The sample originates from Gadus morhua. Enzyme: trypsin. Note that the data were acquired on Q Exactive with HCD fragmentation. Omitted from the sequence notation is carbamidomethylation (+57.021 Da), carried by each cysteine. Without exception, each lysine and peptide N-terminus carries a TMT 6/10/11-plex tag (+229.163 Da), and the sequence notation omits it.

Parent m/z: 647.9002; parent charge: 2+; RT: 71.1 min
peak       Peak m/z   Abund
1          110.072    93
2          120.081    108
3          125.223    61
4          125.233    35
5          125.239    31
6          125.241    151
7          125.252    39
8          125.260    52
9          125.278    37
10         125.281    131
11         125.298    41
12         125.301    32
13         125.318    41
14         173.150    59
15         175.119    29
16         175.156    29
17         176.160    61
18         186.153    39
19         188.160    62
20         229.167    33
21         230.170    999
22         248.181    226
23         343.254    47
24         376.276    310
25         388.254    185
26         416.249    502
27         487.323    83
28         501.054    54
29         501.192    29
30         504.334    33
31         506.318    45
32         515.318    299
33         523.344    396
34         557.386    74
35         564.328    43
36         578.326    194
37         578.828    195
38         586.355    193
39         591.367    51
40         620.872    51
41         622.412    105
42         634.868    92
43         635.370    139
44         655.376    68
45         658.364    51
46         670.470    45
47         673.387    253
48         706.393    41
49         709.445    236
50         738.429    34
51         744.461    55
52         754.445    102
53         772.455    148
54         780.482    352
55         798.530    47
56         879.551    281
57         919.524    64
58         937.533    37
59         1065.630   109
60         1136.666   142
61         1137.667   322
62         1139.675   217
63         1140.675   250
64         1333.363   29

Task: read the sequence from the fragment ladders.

For precursor m/z 647.9002 and charge 2+: neutral mass 1293.786 Da.

We read the y series from the C-terminus, starting from water plus a proton (19.018):
y1 376.276: +357.258 = K(+229.16)
y2 523.344: +147.068 = F
y3 622.412: +99.068 = V
y4 709.445: +87.033 = S
y5 780.482: +71.037 = A
y6 879.551: +99.069 = V
MH+ exceeds the last y ion by 415.24, corresponding to W with the terminal +229.16

b series, reading in from the N-terminus, initial value a proton (1.007):
b1 416.249: +415.242 = W with the terminal +229.16
b2 515.318: +99.069 = V
b3 586.355: +71.037 = A
b4 673.387: +87.032 = S
b5 772.455: +99.068 = V
b6 919.524: +147.069 = F
How far from the last b ion to MH+ minus water? 357.26 = K(+229.16)

Calculated mass 1293.785 Da; matched peptide WVASVFK.

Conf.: 0.99
Peak labels: 376.276: y1, 523.344: y2, 622.412: y3, 709.445: y4, 780.482: y5, 879.551: y6, 416.249: b1, 515.318: b2, 586.355: b3, 673.387: b4, 772.455: b5, 919.524: b6, 506.318: y2-NH3, 655.376: b4-H2O, 754.445: b5-H2O, 388.254: a1, 487.323: a2, 744.461: a5, 120.081: immonium F, 230.170: cleaved tag